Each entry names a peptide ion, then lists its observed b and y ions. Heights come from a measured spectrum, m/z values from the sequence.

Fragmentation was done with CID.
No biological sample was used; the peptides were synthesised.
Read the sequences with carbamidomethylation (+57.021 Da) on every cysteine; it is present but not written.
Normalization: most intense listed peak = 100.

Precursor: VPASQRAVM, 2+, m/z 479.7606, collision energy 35
(150.0583) 3 "y1", (197.1284) 5 "b2", (249.1267) 3 "y2", (268.1656) 2 "b3", (302.6654) 1 "y5²⁺", (320.1638) 3 "y3", (320.1823) 3 "b6²⁺", (346.1814) 1 "y6²⁺", (355.7008) 18 "b7²⁺", (381.7000) 1 "y7²⁺",
(405.2350) 43 "b8²⁺", (430.2263) 100 "y8²⁺", (476.2650) 1 "y4", (604.3235) 3 "y5", (639.3573) 6 "b6", (691.3556) 8 "y6", (710.3944) 6 "b7", (762.3927) 16 "y7", (809.4628) 7 "b8", (859.4454) 5 "y8"

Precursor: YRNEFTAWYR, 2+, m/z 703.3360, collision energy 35
(320.1717) 23 "b2", (338.1823) 15 "y2", (348.6768) 1 "y5²⁺", (406.1903) 6 "b6²⁺", (422.2110) 1 "y6²⁺", (434.2146) 10 "b3", (524.2616) 26 "y3", (534.7485) 4 "b8²⁺", (563.2573) 63 "b4", (595.2987) 34 "y4",
(616.2802) 10 "b9²⁺", (621.8044) 15 "y9²⁺", (696.3464) 28 "y5", (710.3256) 4 "b5", (811.3734) 18 "b6", (843.4148) 100 "y6", (882.4105) 57 "b7", (972.4574) 30 "y7", (1068.4897) 71 "b8", (1086.5004) 100 "y8",
(1231.5531) 46 "b9", (1242.6014) 1 "y9"

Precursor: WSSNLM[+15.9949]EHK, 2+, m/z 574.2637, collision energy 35
(274.1186) 22 "b2", (280.6285) 1 "y4²⁺", (284.1717) 10 "y2", (337.1705) 1 "y5²⁺", (361.1506) 3 "b3", (394.1920) 2 "y6²⁺", (413.2143) 8 "y3", (437.7080) 70 "y7²⁺", (475.1936) 8 "b4", (481.2240) 57 "y8²⁺",
(501.2109) 16 "b8²⁺", (560.2497) 36 "y4", (588.2776) 9 "b5", (673.3338) 23 "y5", (735.3130) 5 "b6", (787.3767) 28 "y6", (864.3557) 10 "b7", (874.4088) 100 "y7", (961.4407) 46 "y8", (1001.4146) 24 "b8"

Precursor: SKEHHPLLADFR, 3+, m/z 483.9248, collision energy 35
(173.0921) 1 "b3²⁺", (175.1190) 1 "y1", (216.1343) 2 "b2", (219.1108) 1 "y3²⁺", (310.1510) 2 "b5²⁺", (311.1714) 1 "y5²⁺", (322.1874) 56 "y2", (345.1768) 1 "b3", (358.6774) 1 "b6²⁺", (415.2194) 12 "b7²⁺",
(416.2398) 15 "y7²⁺", (437.2143) 1 "y3", (471.7614) 9 "b8²⁺", (482.2358) 1 "b4", (484.7693) 1 "y8²⁺", (507.2800) 2 "b9²⁺", (508.2514) 5 "y4", (553.2987) 2 "y9²⁺", (564.7935) 100 "b10²⁺", (617.8200) 8 "y10²⁺",
(619.2947) 14 "b5", (621.3355) 11 "y5", (638.3276) 1 "b11²⁺", (681.8675) 1 "y11²⁺", (716.3475) 1 "b6", (734.4196) 1 "y6", (829.4315) 1 "b7", (831.4723) 4 "y7", (942.5156) 1 "b8", (968.5312) 1 "y8",
(1013.5527) 1 "b9"

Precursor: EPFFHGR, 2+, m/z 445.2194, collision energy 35
(175.1190) 10 "y1", (227.1026) 4 "b2", (232.1404) 38 "y2", (258.6375) 4 "y4²⁺", (332.1717) 82 "y5²⁺", (369.1993) 45 "y3", (374.1711) 3 "b3", (380.6981) 100 "y6²⁺", (516.2678) 13 "y4", (521.2394) 11 "b4",
(658.2984) 1 "b5", (663.3362) 15 "y5", (715.3198) 3 "b6", (760.3889) 2 "y6"

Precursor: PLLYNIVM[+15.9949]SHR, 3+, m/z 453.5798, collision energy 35
(156.5926) 1 "y2²⁺", (175.1190) 4 "y1", (200.1086) 2 "y3²⁺", (211.1441) 19 "b2", (273.6263) 8 "y4²⁺", (312.1779) 4 "y2", (323.1605) 21 "y5²⁺", (324.2282) 7 "b3", (379.7025) 7 "y6²⁺", (399.2099) 24 "y3",
(436.7240) 11 "y7²⁺", (487.2915) 4 "b4", (518.2557) 33 "y8²⁺", (546.2453) 92 "y4", (574.7977) 100 "y9²⁺", (592.8102) 2 "b10²⁺", (601.3344) 40 "b5", (631.3397) 29 "y10²⁺", (645.3137) 35 "y5", (714.4185) 52 "b6",
(758.3978) 3 "y6", (813.4869) 4 "b7", (872.4407) 2 "y7", (960.5223) 1 "b8", (1035.5040) 1 "y8", (1047.5543) 1 "b9"

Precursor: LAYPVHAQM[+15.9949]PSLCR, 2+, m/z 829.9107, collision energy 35
(335.1496) 3 "y2", (348.1918) 2 "b3", (445.2445) 5 "b4", (448.2337) 3 "y3", (454.2099) 3 "y7²⁺", (514.2551) 6 "b9²⁺", (535.2657) 3 "y4", (544.3130) 8 "b5", (558.2579) 15 "y9²⁺", (606.2975) 12 "b11²⁺",
(632.3185) 27 "y5", (656.3185) 100 "y11²⁺", (681.3719) 19 "b6", (737.8501) 52 "y12²⁺", (742.8549) 8 "b13²⁺", (752.4090) 18 "b7", (773.3687) 9 "y13²⁺", (779.3539) 15 "y6", (880.4676) 7 "b8", (907.4124) 26 "y7",
(978.4495) 30 "y8", (1027.5029) 15 "b9", (1115.5084) 29 "y9", (1124.5558) 7 "b10", (1211.5878) 3 "b11", (1214.5769) 5 "y10", (1311.6296) 7 "y11", (1324.6719) 1 "b12", (1474.6930) 1 "y12", (1484.7025) 5 "b13"